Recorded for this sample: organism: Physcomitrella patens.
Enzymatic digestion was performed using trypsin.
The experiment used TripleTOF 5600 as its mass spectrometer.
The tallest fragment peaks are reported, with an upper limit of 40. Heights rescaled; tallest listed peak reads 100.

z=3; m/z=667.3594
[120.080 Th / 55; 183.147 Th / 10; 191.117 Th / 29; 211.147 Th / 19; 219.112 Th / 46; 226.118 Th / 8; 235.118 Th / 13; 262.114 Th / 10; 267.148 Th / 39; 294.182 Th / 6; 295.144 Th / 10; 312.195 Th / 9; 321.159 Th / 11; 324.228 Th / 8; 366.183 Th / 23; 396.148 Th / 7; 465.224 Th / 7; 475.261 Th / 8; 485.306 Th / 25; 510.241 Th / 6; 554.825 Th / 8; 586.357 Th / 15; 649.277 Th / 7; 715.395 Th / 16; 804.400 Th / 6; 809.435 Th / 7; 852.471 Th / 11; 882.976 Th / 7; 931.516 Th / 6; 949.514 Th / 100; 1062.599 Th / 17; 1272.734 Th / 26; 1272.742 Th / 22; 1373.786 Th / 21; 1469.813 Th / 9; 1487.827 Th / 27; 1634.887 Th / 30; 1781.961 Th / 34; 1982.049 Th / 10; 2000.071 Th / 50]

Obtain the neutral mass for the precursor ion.
The m/z less the proton mass (1.00728), all multiplied by 3, is 1999.056 Da.

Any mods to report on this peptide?
Negative.

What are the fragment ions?
y5 = 485.306, y6 +T = 586.357, y7 +E = 715.395, y8 +H = 852.471, y9 +P = 949.514, y9++ = 475.261, y10 +L = 1062.599, y12 +PL = 1272.734, y13 +T = 1373.786, y14 +N = 1487.827, y15 +F = 1634.887, y16 +F = 1781.961, b2 +AF = 219.112, b3 +F = 366.183, y14-H2O = 1469.813, y15-NH3++ = 809.435, y16-NH3++ = 882.976, a2 = 191.117, parent = 2000.071, PL internal = 211.147, PAG internal = 226.118, PH internal = 235.118, FF-CO internal = 267.148, TPL-H2O internal = 294.182, FF internal = 295.144, TPL internal = 312.195, PLL internal = 324.228, Imm-F = 120.080

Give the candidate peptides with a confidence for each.
  AFFFNTPLLPHETPAGLK 99%

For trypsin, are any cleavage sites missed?
No.

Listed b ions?
b2 and b3.